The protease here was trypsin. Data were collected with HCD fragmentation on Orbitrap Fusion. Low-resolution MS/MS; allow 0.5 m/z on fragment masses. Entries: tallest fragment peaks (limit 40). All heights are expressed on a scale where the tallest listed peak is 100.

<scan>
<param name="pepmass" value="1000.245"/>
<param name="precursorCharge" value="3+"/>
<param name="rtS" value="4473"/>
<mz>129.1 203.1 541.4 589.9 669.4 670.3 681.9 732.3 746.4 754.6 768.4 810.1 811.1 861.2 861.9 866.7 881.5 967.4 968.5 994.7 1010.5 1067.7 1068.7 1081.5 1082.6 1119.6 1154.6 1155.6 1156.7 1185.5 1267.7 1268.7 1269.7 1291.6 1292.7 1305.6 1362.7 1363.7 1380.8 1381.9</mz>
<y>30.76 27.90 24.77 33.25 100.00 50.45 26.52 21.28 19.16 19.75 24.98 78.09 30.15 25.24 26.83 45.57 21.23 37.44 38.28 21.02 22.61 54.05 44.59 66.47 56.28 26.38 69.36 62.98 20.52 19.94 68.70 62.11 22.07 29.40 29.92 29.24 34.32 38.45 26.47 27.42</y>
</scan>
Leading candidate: RAIQQQIENPLAQQILSGELVPGKVIR - 0.99
PTMs: none | Chemical formula: C132H228N40O39 | Monoisotopic mass: 2997.7087 Da | Explained intensity: 74% | Bond coverage: 13 of 26 | Observed mass: 2997.713 Da | Residues the ladder does not order: R1-E8, P22-R27
Peaks accounted for: 129.1 -> a1; 541.4 -> b9++; 589.9 -> b10++; 669.4 -> y6; 670.3 -> y6 iso1; 681.9 -> b12++ or y13-H2O++; 768.4 -> y7; 810.1 -> b14++; 866.7 -> b15++; 881.5 -> y8; 967.4 -> b8; 1010.5 -> y9; 1067.7 -> y10; 1068.7 -> y10 iso1; 1081.5 -> b9; 1082.6 -> b9 iso1; 1154.6 -> y11; 1155.6 -> y11 iso1; 1267.7 -> y12; 1268.7 -> y12 iso1; 1291.6 -> b11; 1292.7 -> b11 iso1; 1362.7 -> b12; 1380.8 -> y13; 1381.9 -> y13 iso1